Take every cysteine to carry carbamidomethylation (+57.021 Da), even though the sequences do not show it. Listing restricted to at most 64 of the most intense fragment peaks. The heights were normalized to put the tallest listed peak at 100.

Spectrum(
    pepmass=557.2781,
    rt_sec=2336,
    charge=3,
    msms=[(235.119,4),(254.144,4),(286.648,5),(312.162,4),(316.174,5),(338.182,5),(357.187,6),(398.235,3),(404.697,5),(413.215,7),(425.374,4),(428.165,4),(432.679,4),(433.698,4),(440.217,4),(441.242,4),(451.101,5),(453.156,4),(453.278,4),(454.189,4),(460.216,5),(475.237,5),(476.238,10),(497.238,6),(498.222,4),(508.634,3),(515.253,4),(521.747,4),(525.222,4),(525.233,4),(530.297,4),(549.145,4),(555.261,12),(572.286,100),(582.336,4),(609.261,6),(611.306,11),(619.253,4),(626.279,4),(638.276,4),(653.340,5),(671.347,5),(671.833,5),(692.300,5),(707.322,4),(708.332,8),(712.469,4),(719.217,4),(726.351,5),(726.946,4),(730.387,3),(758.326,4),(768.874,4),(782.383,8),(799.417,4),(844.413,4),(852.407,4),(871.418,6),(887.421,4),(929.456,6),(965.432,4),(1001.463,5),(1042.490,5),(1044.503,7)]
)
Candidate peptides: {"FNLT(-18.01)GLNEQVPHYR": "30%"}
Neutral mass: 1668.812 Da
Fragment ions: 254.144 (int. LT(-18.01)G), 286.648 (y4++), 338.182 (y2), 357.187 (b3-H2O), 440.217 (b4-H2O), 475.237 (y3), 497.238 (b5-H2O), 498.222 (b5-NH3), 515.253 (b5), 521.747 (y8++), 555.261 (y4-NH3), 572.286 (y4), 611.306 (b6-NH3), 671.347 (y5), 782.383 (y6-NH3), 799.417 (y6), 871.418 (b8), 1042.490 (y8)

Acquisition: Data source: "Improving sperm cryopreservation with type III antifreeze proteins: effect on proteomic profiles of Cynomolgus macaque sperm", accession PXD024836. Sample conditions: organism: Macaca fascicularis; material: sperm. The digest was prepared with trypsin. Tandem mass spectra were obtained on timsTOF Pro.